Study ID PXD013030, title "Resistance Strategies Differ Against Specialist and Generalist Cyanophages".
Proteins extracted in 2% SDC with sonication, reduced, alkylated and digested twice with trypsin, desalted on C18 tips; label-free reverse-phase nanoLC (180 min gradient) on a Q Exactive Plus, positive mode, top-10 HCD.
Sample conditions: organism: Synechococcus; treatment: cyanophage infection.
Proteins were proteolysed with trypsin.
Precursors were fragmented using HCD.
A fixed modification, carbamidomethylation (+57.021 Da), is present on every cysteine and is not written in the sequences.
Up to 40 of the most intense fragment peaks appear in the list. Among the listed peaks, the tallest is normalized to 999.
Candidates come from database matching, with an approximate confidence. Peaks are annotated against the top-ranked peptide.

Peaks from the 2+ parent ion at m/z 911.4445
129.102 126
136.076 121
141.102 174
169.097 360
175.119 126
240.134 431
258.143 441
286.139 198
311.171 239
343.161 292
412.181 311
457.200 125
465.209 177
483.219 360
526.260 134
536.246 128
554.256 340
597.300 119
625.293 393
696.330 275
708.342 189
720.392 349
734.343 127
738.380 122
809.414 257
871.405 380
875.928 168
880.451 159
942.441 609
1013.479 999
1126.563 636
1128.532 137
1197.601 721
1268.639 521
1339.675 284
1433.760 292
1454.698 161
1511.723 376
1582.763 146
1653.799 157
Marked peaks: 136.08 immonium Y, 141.10 a2, 169.10 b2, 175.12 y1, 240.13 b3, 311.17 b4, 412.18 PAAGD internal, 465.21 b6-H2O, 483.22 b6, 526.26 a7, 536.25 b7-H2O, 554.26 b7, 597.30 a8, 625.29 b8, 696.33 b9, 708.34 y6, 809.41 b10, 871.41 y7, 875.93 y18++, 880.45 b11, 942.44 y8, 1013.48 y9, 1126.56 y10, 1197.60 y11, 1268.64 y12, 1339.68 y13, 1454.70 y14, 1511.72 y15, 1582.76 y16, 1653.80 y17
Best match: APAAGDAAALAAYNNTFGR [0.99]
PTMs: none
Calculated mass: 1820.8806 Da
Precursor mass error: -3.4 ppm
Matched intensity: 81%
Peptide ends: one end was not made by the enzyme
Order not fixed by the main ion series: N14-G18